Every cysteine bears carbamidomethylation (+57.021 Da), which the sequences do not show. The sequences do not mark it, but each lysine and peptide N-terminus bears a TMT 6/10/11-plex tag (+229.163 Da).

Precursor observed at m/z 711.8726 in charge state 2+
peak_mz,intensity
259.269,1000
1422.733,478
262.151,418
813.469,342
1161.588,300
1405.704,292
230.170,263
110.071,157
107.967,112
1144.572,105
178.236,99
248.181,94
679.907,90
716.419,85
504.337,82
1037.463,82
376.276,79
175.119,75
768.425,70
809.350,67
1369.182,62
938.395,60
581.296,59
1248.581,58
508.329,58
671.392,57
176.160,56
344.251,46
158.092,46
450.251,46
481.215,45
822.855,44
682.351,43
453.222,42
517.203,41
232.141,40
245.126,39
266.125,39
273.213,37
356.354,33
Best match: RVEGNNFDSR
Confidence in the match: high, 90%
Chemical formula: C56[13C]4H96N19[15N]O20
Monoisotopic mass: 1421.7214 Da
Share of listed intensity explained: 38%
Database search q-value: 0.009
Source protein: Protein translocase subunit SecA (secA, P28366)
Position in protein: 584-593
Taxon: Bacillus subtilis
Neutral mass: 1421.731 Da
Order taken from the database: G4-N6, F7-D8
Fragment ions: 1422.733 = parent, 262.151 = y2, 1161.588 = b8, 230.170 = cleaved tag, 1037.463 = y9, 175.119 = y1, 768.425 = b5-NH3, 809.350 = y7, 938.395 = y8, 581.296 = b8++, 158.092 = y1-NH3, 450.251 = b6++, 245.126 = y2-NH3

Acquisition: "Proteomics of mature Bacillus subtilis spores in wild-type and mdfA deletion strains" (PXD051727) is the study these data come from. In terms of species, the sample is from Bacillus subtilis PY79. Experimental condition: strain: PY79; material: mature spores; extract: high pH reversed-phase peptide fraction; fraction: 3. The enzyme used for digestion was trypsin. What were the spectra measured on? Orbitrap Fusion.